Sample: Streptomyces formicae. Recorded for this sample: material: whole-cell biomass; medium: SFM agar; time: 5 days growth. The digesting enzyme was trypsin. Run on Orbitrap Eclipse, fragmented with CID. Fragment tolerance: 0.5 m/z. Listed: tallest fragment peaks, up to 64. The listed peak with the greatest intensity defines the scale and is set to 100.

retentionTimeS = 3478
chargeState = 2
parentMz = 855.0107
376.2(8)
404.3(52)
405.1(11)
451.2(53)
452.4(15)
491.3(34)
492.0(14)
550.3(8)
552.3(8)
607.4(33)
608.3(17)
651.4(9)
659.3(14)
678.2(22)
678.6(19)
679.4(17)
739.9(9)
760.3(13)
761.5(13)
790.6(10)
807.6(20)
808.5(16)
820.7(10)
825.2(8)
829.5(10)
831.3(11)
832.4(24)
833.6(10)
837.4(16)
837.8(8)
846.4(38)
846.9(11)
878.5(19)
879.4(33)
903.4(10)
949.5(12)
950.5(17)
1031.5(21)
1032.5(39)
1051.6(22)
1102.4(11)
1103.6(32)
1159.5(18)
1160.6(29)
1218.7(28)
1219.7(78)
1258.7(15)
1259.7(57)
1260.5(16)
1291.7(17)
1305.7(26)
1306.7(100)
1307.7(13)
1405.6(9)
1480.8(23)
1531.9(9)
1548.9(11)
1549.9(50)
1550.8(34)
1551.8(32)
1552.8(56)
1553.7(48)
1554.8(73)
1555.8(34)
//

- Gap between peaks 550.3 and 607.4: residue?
  Gap of 57.1 observed, consistent with residue mass 57.0 for glycine (G).

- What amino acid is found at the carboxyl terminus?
  The residue is lysine (K).

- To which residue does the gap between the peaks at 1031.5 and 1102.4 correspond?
  A residue mass of 71.0, that of alanine (A), matches the observed gap of 70.9.

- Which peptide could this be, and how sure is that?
  (tmtpro)-VSPATAAEAGVK(tmtpro) - near certain, 99%

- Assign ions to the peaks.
  451.2 is y1, 404.3 is b1, 846.4 is p-H2O 2+, 491.3 is b2, 607.4 is y3, 1218.7 is y10, 1305.7 is y11, 1031.5 is b8, 807.6 is y5, 878.5 is y6, 1159.5 is b10, 608.3 is y3 13C, 1258.7 is b11, 452.4 is y1 13C, 659.3 is b4, 760.3 is b5, 949.5 is y7, 1102.4 is b9, 405.1 is b1 13C, 550.3 is y2, 376.2 is a1, 552.3 is y9-H2O 2+

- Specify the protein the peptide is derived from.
  NADH-quinone oxidoreductase (KY5_4713, A0A291QDF5), residues 757 to 768.

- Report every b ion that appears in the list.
  b1, b2, b4, b5, b8, b9, b10 and b11.

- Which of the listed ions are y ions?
  y1, y2, y3, y5, y6, y7, y10 and y11.

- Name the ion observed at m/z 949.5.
  Peak at m/z 949.5, assigned y7: the last 7 residues (AAEAGVK), charge 1+.